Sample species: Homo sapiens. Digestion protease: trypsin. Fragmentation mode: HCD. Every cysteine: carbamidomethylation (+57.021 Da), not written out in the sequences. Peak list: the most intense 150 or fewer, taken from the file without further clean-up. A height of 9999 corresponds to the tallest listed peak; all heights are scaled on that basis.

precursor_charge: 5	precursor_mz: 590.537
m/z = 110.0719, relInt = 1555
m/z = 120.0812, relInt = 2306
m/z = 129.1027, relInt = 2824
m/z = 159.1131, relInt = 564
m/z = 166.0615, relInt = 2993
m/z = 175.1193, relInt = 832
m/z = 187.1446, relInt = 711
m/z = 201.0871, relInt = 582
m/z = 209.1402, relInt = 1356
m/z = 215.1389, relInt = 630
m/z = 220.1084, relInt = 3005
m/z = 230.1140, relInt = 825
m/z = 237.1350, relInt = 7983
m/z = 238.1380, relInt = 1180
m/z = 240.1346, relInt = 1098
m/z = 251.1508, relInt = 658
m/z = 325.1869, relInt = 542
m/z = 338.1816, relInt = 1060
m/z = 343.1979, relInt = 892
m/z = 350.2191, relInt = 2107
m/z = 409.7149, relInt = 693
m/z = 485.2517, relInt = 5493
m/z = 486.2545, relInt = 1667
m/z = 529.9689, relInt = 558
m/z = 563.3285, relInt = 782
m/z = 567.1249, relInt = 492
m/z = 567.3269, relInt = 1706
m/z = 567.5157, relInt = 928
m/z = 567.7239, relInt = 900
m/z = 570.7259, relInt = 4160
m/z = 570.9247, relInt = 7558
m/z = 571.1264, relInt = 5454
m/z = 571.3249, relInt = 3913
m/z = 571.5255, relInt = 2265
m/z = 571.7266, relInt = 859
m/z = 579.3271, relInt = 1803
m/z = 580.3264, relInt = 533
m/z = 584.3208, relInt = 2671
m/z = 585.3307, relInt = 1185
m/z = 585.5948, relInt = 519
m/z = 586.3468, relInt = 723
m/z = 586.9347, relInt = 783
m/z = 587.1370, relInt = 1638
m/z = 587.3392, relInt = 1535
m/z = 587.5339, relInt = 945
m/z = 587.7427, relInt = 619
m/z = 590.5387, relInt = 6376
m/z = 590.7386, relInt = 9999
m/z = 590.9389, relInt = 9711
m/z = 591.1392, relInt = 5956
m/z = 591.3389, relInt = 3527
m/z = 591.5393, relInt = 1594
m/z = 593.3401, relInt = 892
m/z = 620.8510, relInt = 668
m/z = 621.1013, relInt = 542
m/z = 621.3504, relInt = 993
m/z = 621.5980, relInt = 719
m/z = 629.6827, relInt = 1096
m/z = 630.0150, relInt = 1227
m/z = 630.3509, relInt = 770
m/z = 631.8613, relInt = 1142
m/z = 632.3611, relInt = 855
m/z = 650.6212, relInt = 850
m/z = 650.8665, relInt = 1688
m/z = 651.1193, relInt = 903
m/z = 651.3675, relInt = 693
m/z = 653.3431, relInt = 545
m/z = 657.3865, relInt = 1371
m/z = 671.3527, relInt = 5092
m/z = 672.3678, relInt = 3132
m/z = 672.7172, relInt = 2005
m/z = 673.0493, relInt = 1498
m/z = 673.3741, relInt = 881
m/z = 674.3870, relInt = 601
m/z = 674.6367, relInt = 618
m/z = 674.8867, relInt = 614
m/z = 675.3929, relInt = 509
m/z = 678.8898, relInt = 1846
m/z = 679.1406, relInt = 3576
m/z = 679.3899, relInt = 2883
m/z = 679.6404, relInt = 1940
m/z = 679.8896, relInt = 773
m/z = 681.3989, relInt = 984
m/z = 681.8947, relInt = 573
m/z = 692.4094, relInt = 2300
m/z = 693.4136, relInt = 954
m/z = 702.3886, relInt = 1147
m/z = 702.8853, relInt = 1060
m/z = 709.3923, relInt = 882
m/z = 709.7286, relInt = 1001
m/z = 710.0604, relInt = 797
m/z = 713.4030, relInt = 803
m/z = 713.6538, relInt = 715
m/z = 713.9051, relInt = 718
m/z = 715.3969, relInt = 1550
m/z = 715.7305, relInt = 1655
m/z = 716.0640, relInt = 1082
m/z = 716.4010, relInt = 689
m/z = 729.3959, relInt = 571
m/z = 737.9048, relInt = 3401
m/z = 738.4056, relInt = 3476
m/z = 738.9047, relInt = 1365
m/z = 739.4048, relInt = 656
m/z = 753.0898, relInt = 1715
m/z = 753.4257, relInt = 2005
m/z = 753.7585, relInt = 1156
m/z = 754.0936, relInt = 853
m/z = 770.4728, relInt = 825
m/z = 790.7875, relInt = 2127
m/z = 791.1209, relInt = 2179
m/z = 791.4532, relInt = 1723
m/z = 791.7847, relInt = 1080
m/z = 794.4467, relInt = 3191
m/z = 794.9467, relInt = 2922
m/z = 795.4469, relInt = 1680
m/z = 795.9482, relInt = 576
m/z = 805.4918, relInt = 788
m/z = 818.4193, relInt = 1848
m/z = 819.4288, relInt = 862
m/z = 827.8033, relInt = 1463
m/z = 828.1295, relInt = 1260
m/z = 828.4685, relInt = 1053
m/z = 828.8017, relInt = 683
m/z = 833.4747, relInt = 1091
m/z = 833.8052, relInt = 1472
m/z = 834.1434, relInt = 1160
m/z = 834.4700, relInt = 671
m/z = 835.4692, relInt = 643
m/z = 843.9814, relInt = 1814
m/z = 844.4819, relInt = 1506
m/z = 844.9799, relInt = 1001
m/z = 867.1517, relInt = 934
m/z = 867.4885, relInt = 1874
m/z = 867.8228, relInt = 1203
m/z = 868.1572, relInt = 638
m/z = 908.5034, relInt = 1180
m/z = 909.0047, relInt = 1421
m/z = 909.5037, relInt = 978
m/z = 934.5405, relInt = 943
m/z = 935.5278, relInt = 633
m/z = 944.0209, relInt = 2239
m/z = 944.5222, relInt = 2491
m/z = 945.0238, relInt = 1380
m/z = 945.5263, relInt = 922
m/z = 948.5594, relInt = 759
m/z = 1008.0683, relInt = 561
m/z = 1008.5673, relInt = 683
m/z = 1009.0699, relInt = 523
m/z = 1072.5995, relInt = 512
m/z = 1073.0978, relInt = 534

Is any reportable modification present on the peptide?
No.

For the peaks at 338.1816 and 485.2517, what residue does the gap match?
Gap of 147.0701 observed, consistent with residue mass 147.0684 for phenylalanine (F).

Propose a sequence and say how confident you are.
VHLTQLLEKAEVIAGRMLKFSVFYR
Confidence in the match: high

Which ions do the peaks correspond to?
590.7386 (precursor 5+ isotope), 590.9389 (precursor 5+ 2nd isotope), 237.1350 (b2), 570.9247 (y24 5+ isotope), 590.5387 (precursor 5+), 591.1392 (precursor 5+ 3rd isotope), 485.2517 (y3), 571.1264 (y24 5+ 2nd isotope), 671.3527 (y5), 570.7259 (y24 5+), 571.3249 (y24 5+ 3rd isotope), 738.4056 (y12 2+ isotope), 737.9048 (y12 2+), 794.4467 (y13 2+), 794.9467 (y13 2+ isotope), 584.3208 (y4), 944.5222 (y16 2+ isotope), 120.0812 (Imm-F), 692.4094 (b6), 944.0209 (y16 2+), 791.1209 (y20 3+ isotope), 790.7875 (y20 3+), 350.2191 (b3), 753.4257 (y19 3+ isotope), 867.4885 (y22 3+ isotope), 818.4193 (y6), 843.9814 (y14 2+), 579.3271 (b5), 791.4532 (y20 3+ 2nd isotope), 753.0898 (y19 3+), 795.4469 (y13 2+ 2nd isotope), 486.2545 (y3 isotope), 715.7305 (y18 3+ isotope), 587.1370 (precursor-NH3 5+), 110.0719 (Imm-H), 715.3969 (y18 3+), 587.3392 (precursor-NH3 5+ isotope), 844.4819 (y14 2+ isotope), 833.8052 (y21 3+ isotope), 909.0047 (y15 2+ isotope), 945.0238 (y16 2+ 2nd isotope), 738.9047 (y12 2+ 2nd isotope), 209.1402 (a2), 630.0150 (y16 3+ isotope), 867.8228 (y22 3+ 2nd isotope), 238.1380 (b2 isotope), 908.5034 (y15 2+), 834.1434 (y21 3+ 2nd isotope), 753.7585 (y19 3+ 2nd isotope), 702.3886 (y11 2+), 631.8613 (b11 2+), 629.6827 (y16 3+), 833.4747 (y21 3+), 716.0640 (y18 3+ 2nd isotope), 791.7847 (y20 3+ 3rd isotope), 338.1816 (y2), 702.8853 (y11 2+ isotope), 844.9799 (y14 2+ 2nd isotope), 681.3989 (b12 2+), 909.5037 (y15 2+ 2nd isotope), 693.4136 (b6 isotope), 934.5405 (b8), 867.1517 (y22 3+), 945.5263 (y16 2+ 3rd isotope), 343.1979 (internal-LTQ), 819.4288 (y6 isotope), 632.3611 (b11 2+ isotope), 754.0936 (y19 3+ 3rd isotope), 175.1193 (y1), 230.1140 (internal-TQ), 805.4918 (b7), 586.9347 (precursor-H2O 5+), 630.3509 (y16 3+ 2nd isotope), 187.1446 (internal-LT-CO), 409.7149 (y6 2+), 716.4010 (y18 3+ 3rd isotope), 1008.5673 (y17 2+ isotope), 251.1508 (internal-HL), 739.4048 (y12 2+ 3rd isotope), 868.1572 (y22 3+ 3rd isotope), 215.1389 (internal-LT), 201.0871 (internal-AE), 795.9482 (y13 2+ 3rd isotope), 681.8947 (b12 2+ isotope), 729.3959 (y12-NH3 2+), 1008.0683 (y17 2+), 529.9689 (y13 3+), 653.3431 (y5-H2O), 325.1869 (internal-LTQ-H2O), 1073.0978 (y18 2+ isotope), 580.3264 (b5 isotope), 1009.0699 (y17 2+ 2nd isotope), 1072.5995 (y18 2+)